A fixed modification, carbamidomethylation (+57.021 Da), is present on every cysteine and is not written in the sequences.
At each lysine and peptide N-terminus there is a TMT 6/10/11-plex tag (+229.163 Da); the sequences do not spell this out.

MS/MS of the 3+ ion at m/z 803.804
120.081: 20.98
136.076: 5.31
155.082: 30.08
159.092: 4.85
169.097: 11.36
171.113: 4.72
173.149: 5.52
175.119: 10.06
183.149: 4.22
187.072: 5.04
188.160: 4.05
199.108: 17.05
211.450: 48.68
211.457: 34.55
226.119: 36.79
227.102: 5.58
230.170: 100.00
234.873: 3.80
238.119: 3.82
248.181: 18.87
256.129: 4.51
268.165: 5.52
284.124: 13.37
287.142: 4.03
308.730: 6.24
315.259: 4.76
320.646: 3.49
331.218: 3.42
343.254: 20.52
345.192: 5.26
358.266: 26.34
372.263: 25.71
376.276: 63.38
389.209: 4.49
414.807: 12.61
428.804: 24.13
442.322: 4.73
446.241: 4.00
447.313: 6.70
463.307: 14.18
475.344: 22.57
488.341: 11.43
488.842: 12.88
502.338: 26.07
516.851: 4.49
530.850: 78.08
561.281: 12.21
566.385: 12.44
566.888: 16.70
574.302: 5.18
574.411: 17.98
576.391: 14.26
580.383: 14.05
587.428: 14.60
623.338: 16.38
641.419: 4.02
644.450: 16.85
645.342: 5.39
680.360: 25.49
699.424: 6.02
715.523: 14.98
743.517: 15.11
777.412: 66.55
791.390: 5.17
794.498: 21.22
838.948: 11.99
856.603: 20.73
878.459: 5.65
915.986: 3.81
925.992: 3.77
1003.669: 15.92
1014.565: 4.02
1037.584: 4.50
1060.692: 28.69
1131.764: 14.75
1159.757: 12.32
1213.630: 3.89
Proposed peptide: KGVLFGVPGAFTPGCSK
Posterior probability: 0.99
Could also be: n/a
Molecular formula: C103[13C]12H184N23[15N]3O27S
Share of listed intensity explained: 62%
Bond coverage: 13 of 16
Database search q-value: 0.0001
Protein's organism: Mus musculus
Residues the ladder does not order: P8-F11
Peak labels: immonium F at 120.081, int PG at 155.082, int TP-CO at 171.113, int TP at 199.108, int PGA at 226.119, whole tag at 230.170, int TPG-H2O at 238.119, int TPG at 256.129, y1-H2O at 358.266, b3++ at 372.263, y1 at 376.276, y5++ at 389.209, b4++ at 428.804, y2 at 463.307, b5++ at 502.338, b6++ at 530.850, b7++ at 580.383, b1 at 587.428, y3 at 623.338, b2 at 644.450, y4 at 680.360, a3 at 715.523, b3 at 743.517, y5 at 777.412, b4 at 856.603, y6 at 878.459, b5 at 1003.669, b6 at 1060.692, a7 at 1131.764, b7 at 1159.757

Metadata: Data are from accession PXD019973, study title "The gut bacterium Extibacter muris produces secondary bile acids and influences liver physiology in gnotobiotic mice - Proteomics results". Derived from Mus musculus. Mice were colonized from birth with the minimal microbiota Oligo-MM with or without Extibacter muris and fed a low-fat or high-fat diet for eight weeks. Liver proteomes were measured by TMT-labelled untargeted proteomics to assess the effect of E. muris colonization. Sample details: material: liver. Digestion: trypsin. Note that the instrument was Q Exactive HF.